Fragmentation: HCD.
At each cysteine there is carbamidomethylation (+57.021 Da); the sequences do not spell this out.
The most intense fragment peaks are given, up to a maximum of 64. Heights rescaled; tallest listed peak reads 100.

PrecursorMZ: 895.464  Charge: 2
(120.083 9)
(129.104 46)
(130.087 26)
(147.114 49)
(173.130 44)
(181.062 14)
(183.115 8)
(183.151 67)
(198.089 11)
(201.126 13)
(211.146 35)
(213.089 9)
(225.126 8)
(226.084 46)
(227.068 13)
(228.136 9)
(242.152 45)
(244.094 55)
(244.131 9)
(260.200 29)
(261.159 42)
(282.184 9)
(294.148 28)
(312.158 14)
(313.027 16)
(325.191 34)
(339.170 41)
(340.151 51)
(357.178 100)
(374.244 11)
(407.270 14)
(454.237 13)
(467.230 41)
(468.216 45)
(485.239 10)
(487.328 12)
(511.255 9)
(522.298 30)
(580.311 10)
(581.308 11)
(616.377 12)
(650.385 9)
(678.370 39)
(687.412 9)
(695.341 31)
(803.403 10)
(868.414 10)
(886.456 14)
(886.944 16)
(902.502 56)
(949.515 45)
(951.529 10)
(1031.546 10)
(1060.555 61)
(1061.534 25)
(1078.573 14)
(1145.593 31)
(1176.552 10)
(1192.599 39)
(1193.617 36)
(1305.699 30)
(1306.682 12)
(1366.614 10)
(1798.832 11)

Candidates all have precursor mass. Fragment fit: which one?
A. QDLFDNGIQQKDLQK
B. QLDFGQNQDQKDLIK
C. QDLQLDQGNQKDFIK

Answer: C, QDLQLDQGNQKDFIK. Matched b and y fragment ions: 3 for A, 4 for B and 11 for C.

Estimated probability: 0.99
Explained peaks: {"357.178": "b_3", "1060.555": "y_9-NH3", "244.094": "b_2", "340.151": "b_3-NH3", "147.114": "y_1", "129.104": "y_1-H2O", "226.084": "b_2-H2O", "242.152": "internal LQ", "949.515": "y_8", "468.216": "b_4-NH3", "261.159": "internal FI", "339.170": "b_3-H2O", "467.230": "b_4-H2O", "1192.599": "y_10", "695.341": "b_6-H2O", "1305.699": "y_11", "522.298": "y_4", "260.200": "y_2", "130.087": "y_1-NH3", "886.944": "prec-NH3^2", "407.270": "y_3", "886.456": "prec-H2O^2", "227.068": "b_2-NH3", "581.308": "b_5-NH3", "580.311": "b_5-H2O", "485.239": "b_4", "1366.614": "b_12-NH3", "120.083": "imm(F)", "244.131": "internal KD", "650.385": "y_5"}